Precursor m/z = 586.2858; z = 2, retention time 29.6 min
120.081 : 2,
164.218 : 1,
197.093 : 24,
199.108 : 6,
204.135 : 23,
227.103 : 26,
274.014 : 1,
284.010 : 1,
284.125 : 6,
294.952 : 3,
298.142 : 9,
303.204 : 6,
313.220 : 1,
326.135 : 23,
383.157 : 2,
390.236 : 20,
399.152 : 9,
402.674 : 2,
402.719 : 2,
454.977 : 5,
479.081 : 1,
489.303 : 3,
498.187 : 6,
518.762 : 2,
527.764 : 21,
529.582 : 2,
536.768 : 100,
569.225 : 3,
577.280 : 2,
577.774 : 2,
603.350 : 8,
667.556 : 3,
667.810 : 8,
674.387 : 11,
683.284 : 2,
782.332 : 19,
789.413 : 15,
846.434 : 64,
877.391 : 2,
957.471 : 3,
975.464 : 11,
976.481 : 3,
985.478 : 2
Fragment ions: 204.135: y2 | 303.204: y3 | 390.236: y4 | 489.303: y5 | 603.350: y6 | 674.387: y7 | 789.413: y8 | 846.434: y9 | 536.768: y11²⁺ | 197.093: b2 | 326.135: b3 | 383.157: b4 | 498.187: b5 | 569.225: b6 | 782.332: b8 | 957.471: y10-H2O | 527.764: y11-H2O²⁺ | 298.142: a3 | 577.280: parent-H2O²⁺ | 577.774: parent-NH3²⁺ | 199.108: internal PE-CO | 227.103: internal PE | 284.125: internal PEG | 399.152: internal PEGD
Sequences that fit:
1. (ac)-GPEGDANVSVGK | 0.99
PTMs: acetylation on the N-terminus
From protein: Sodium- and chloride-dependent glycine transporter 2 (SLC6A5, Q9Y345)
Taxon: Homo sapiens
Precursor neutral mass: 1170.557 Da

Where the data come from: Derived from Homo sapiens. The peptides come from proteins digested with trypsin. How were the ions fragmented? By HCD.